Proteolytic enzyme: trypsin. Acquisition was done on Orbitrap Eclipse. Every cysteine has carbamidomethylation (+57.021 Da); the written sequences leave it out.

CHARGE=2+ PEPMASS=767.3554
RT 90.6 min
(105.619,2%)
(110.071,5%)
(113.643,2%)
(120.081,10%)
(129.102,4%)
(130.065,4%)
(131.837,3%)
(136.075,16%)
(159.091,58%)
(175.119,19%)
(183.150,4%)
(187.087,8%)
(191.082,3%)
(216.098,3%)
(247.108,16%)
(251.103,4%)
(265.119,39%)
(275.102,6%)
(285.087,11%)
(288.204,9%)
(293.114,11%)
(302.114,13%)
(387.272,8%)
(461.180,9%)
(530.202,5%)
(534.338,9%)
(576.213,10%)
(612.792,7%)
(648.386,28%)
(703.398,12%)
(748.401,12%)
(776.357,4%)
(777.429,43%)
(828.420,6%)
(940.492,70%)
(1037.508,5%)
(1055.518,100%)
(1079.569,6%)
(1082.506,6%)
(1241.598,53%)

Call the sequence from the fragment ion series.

From precursor m/z 767.3554 and charge 2+, the neutral mass comes to 1532.696 Da.

For the y series, read from the C-terminus and start from water plus a proton (19.018):
y1 175.119: +156.101 = R
y2 288.204: +113.085 = L/I
y3 387.272: +99.068 = V
y4 534.338: +147.066 = F
y5 648.386: +114.048 = N
y6 777.429: +129.043 = E
y7 940.492: +163.063 = Y
y8 1055.518: +115.026 = D
y9 1241.598: +186.080 = W
From the last y ion to the intact peptide (MH+): 292.11 = a gap, perhaps E + Y

These steps get as far as [292.11]WDYENFVLR, leaving the gaps open. L is written for L/I.

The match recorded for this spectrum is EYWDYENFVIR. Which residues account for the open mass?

292.11 = EY (calculated 292.106)
The whole peptide comes to 1532.694 Da, against 1532.696 measured.

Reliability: 0.99
Fragment ions: 120.081 [immonium F], 136.075 [immonium Y], 159.091 [immonium W], 175.119 [y1], 265.119 [a2], 275.102 [b2-H2O], 288.204 [y2], 293.114 [b2], 302.114 [int. WD], 387.272 [y3], 461.180 [b3-H2O], 534.338 [y4], 576.213 [b4-H2O], 612.792 [y9-NH3++], 648.386 [y5], 777.429 [y6], 940.492 [y7], 1037.508 [y8-H2O], 1055.518 [y8], 1241.598 [y9]